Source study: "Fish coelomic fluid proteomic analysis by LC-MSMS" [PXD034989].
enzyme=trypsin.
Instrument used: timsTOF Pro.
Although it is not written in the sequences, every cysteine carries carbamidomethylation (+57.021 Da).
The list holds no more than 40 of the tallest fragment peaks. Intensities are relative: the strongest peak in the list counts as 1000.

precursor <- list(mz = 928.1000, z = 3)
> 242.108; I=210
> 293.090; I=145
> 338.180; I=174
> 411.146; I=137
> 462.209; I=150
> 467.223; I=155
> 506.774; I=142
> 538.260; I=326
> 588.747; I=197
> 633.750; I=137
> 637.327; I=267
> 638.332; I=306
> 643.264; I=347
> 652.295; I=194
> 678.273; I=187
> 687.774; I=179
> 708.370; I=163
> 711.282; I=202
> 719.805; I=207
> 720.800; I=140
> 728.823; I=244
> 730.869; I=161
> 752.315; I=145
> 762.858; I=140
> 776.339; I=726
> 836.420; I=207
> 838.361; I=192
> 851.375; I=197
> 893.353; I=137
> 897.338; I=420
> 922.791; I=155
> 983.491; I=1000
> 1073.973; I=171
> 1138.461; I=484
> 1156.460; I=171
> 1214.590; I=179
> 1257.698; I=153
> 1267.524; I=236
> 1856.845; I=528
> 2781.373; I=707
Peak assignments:
ion	m/z
y2	338.180
y3	467.223
y4	538.260
y5	637.327
y6	708.370
y7	836.420
y8	983.491
b8	897.338
b11	1156.460
b14-H2O++	719.805
b15-H2O++	776.339
Sequences that fit:
1. (pyro)-QQEHNGGYGTTQATIMVFQAVAEYR, probable, 90%
PTMs: cyclisation to pyroglutamate on the N-terminus
Chemical formula: C121H180N34O40S
Theoretical neutral mass: 2781.2817 Da
Error: -1.3 ppm
Intensity explained: 37%
Protein: Complement C3-like (LOC113097363, A0A6P6PBH0)